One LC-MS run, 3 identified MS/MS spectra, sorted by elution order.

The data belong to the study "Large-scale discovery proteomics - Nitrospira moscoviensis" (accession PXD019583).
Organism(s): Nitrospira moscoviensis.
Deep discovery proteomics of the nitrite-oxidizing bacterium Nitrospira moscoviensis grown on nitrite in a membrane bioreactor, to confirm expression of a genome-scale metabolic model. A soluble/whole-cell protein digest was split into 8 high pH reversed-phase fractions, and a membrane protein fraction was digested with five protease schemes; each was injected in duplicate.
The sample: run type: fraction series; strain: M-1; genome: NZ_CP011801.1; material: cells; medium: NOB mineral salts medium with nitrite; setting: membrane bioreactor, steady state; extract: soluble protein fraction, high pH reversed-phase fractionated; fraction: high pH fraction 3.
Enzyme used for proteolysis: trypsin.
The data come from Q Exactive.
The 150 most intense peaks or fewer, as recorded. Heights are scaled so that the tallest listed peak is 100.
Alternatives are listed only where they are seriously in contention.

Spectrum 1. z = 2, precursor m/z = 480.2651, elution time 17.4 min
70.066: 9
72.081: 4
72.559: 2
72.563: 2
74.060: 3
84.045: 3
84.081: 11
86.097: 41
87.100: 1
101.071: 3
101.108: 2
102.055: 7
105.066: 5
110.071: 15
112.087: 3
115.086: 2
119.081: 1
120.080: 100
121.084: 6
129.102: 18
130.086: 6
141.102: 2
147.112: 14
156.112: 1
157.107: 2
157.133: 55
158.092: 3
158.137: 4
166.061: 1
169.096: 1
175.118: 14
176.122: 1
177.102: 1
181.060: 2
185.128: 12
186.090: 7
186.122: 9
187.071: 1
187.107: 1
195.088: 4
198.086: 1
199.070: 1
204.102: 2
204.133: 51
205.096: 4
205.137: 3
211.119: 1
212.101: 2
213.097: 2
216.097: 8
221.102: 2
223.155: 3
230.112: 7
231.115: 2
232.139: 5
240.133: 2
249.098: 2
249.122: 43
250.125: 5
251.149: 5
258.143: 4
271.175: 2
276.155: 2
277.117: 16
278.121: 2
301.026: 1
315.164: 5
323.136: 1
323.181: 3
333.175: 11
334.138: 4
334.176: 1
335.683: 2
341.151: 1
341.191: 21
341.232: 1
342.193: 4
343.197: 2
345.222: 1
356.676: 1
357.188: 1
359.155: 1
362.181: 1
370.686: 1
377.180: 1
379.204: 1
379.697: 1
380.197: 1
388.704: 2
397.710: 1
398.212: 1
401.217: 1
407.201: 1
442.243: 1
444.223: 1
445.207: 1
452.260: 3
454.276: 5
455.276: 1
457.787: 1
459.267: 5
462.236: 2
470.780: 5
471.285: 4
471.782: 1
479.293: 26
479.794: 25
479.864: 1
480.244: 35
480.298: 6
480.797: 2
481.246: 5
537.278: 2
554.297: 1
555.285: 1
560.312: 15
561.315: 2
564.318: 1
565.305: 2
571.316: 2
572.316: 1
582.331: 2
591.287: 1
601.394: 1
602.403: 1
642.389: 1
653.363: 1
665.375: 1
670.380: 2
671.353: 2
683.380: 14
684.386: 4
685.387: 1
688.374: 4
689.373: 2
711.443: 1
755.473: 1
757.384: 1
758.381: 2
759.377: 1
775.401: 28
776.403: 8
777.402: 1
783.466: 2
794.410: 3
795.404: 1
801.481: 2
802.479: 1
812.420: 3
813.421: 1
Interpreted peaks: 175.118 y1 +R, 232.139 y2 +G, 345.222 y3 +I, 459.267 y4 +N, 560.312 y5 +T, 688.374 y6 +Q, 775.401 y7 +S, 185.128 b2 +AI, 157.107 y1-18, 158.092 y1-17, 442.243 y4-17, 335.683 y6-18(2+), 758.381 y7-17, 379.204 y7-18(2+), 157.133 a2, 74.060 immonium T, 84.045 immonium Q-17, 86.097 immonium L/I, 101.071 immonium Q, 112.087 immonium R-17, 87.100 immonium L/I M+1, 158.137 a2 M+1, 176.122 y1 M+1, 561.315 y5 M+1, 689.373 y6 M+1, 776.403 y7 M+1, 777.402 y7 M+2
Leading candidate: AISQTNIGR
Probability: 99%
Chemical formula: C39H70N14O14; Matched intensity: 25%; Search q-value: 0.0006; Protein match: ATP-binding protein (NITMOv2_0506, A0A0K2G8N2)

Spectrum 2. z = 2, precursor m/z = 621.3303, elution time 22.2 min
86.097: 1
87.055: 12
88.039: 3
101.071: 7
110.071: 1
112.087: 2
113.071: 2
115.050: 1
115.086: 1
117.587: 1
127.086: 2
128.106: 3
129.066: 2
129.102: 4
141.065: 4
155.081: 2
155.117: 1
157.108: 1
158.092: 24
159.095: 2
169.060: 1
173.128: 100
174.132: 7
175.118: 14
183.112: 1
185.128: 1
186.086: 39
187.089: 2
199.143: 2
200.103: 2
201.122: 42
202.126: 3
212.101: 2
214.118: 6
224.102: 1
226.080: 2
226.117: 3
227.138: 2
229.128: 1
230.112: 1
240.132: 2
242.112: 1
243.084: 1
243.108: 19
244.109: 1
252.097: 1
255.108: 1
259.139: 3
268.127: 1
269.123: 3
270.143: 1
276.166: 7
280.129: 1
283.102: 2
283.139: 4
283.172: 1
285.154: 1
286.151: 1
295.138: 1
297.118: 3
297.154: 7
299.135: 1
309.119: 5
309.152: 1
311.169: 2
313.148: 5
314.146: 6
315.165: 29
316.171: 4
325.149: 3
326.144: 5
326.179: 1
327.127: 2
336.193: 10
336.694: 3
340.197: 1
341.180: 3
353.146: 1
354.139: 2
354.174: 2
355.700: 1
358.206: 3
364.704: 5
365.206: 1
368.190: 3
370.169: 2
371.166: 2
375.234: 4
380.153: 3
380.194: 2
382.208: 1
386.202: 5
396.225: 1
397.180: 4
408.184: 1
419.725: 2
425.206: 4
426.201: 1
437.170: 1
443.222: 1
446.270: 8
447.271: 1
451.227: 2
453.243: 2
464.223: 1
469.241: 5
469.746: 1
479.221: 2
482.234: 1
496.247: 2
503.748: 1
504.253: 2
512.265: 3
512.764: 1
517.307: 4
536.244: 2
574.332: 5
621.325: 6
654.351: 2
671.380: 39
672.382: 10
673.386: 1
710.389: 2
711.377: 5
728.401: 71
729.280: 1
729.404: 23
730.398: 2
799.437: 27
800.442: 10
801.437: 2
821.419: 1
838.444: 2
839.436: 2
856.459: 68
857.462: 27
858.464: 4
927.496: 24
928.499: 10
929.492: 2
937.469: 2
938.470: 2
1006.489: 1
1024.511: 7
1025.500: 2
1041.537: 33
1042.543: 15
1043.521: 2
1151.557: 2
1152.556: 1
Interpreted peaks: 175.118 y1 +R, 276.166 y2 +T, 375.234 y3 +V, 446.270 y4 +A, 517.307 y5 +A, 574.332 y6 +G, 671.380 y7 +P, 336.193 y7(2+), 728.401 y8 +G, 364.704 y8(2+), 799.437 y9 +A, 856.459 y10 +G, 927.496 y11 +A, 1041.537 y12 +N, 201.122 b2 +TV, 315.165 b3 +N, 386.202 b4 +A, 443.222 b5 +G, 157.108 y1-18, 158.092 y1-17, 259.139 y2-17, 358.206 y3-17, 654.351 y7-17, 710.389 y8-18, 711.377 y8-17, 355.700 y8-18(2+), 838.444 y10-18, 839.436 y10-17, 419.725 y10-18(2+), 1024.511 y12-17, 512.265 y12-18(2+), 183.112 b2-18, 297.154 b3-18, 368.190 b4-18, 426.201 b5-17, 496.247 b6-18, 173.128 a2, 101.071 int(AG-28), 127.086 int(GP-28), 129.066 int(AG), 155.081 int(GP), 186.086 int(NA), 200.103 int(AGA), 212.101 int(GPG), 214.118 int(VN), 226.117 int(AGP), 243.108 int(NAG), 283.139 int(GAGP), 285.154 int(VNA), 314.146 int(NAGA), 396.225 int(PGAAV), 87.055 immonium N, 112.087 immonium R-17, 159.095 y1-17 M+1, 174.132 a2 M+1, 187.089 int(NA) M+1, 202.126 b2 M+1, 244.109 int(NAG) M+1, 316.171 b3 M+1, 336.694 y7(2+) M+1, 365.206 y8(2+) M+1, 447.271 y4 M+1, 512.764 y12-18(2+) M+1, 672.382 y7 M+1, 673.386 y7 M+2, 729.404 y8 M+1, 800.442 y9 M+1, 857.462 y10 M+1, 858.464 y10 M+2, 928.499 y11 M+1, 1042.543 y12 M+1
Leading candidate: TVNAGAGPGAAVTR
Probability: 99%
Chemical formula: C51H88N18O18; Matched intensity: 84%; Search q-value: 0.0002; Protein match: Methylaspartate mutase (NITMOv2_3302, A0A0K2GFF6)

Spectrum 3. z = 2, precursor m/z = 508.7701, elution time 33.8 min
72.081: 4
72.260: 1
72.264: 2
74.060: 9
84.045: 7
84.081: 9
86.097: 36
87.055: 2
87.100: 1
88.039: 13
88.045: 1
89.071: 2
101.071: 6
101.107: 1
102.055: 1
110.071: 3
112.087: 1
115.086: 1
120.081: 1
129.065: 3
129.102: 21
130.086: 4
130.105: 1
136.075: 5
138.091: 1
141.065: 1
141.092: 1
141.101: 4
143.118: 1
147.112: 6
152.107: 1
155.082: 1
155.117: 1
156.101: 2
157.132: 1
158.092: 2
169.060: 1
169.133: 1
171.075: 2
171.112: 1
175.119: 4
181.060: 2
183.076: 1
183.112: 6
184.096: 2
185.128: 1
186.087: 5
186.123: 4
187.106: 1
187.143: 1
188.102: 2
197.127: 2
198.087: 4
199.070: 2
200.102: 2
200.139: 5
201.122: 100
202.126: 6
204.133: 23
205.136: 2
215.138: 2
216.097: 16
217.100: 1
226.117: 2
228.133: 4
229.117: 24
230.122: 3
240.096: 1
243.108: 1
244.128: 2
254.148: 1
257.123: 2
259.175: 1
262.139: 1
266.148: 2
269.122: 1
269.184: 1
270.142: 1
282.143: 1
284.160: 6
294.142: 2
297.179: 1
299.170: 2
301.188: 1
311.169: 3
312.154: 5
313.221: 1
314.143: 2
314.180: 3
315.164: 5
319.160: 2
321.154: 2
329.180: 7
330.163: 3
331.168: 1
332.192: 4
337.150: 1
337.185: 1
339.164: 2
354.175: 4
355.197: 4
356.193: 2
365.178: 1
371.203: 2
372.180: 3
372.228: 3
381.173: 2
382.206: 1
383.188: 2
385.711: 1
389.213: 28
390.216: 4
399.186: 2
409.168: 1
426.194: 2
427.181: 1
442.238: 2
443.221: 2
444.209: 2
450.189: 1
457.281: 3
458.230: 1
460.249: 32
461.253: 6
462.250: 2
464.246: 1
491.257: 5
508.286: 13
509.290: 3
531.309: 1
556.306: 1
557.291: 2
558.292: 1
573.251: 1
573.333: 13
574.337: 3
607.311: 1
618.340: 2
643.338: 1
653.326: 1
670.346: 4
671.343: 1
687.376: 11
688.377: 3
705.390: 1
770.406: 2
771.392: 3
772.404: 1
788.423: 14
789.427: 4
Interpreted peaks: 147.112 y1 +K, 204.133 y2 +G, 332.192 y3 +Q, 389.213 y4 +G, 460.249 y5 +A, 573.333 y6 +L, 687.376 y7 +N, 788.423 y8 +T, 229.117 b2 +DL, 330.163 b3 +T, 444.209 b4 +N, 557.291 b5 +L, 129.102 y1-18, 130.086 y1-17, 186.123 y2-18, 187.106 y2-17, 314.180 y3-18, 315.164 y3-17, 371.203 y4-18, 443.221 y5-17, 556.306 y6-17, 670.346 y7-17, 770.406 y8-18, 771.392 y8-17, 385.711 y8-18(2+), 312.154 b3-18, 426.194 b4-18, 427.181 b4-17, 88.039 a1, 201.122 a2, 129.065 int(AG), 157.132 int(LA-28), 158.092 int(GQ-28), 185.128 int(LA), 186.087 int(GQ), 187.143 int(LT-28), 188.102 int(TN-28), 197.127 int(LT-18), 198.087 int(TN-18), 200.139 int(NL-28), 215.138 int(LT), 216.097 int(TN), 228.133 int(NL), 243.108 int(GQG), 257.123 int(AGQ), 299.170 int(NLA), 311.169 int(LTN-18), 314.143 int(AGQG), 329.180 int(LTN), 356.193 int(NLAG), 74.060 immonium T, 84.045 immonium Q-17, 84.081 immonium K-17, 86.097 immonium L/I, 87.055 immonium N, 101.071 immonium Q, 101.107 immonium K, 87.100 immonium L/I M+1, 130.105 y1-18 M+1, 202.126 a2 M+1, 205.136 y2 M+1, 217.100 int(TN) M+1, 230.122 b2 M+1, 331.168 b3 M+1, 390.216 y4 M+1, 461.253 y5 M+1, 558.292 b5 M+1, 574.337 y6 M+1, 688.377 y7 M+1, 789.427 y8 M+1
Leading candidate: DLTNLAGQGK
Probability: 99%
Chemical formula: C42H73N13O16; Matched intensity: 76%; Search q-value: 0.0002; Protein match: Chaperone protein ClpB (clpB, A0A0K2GCG7)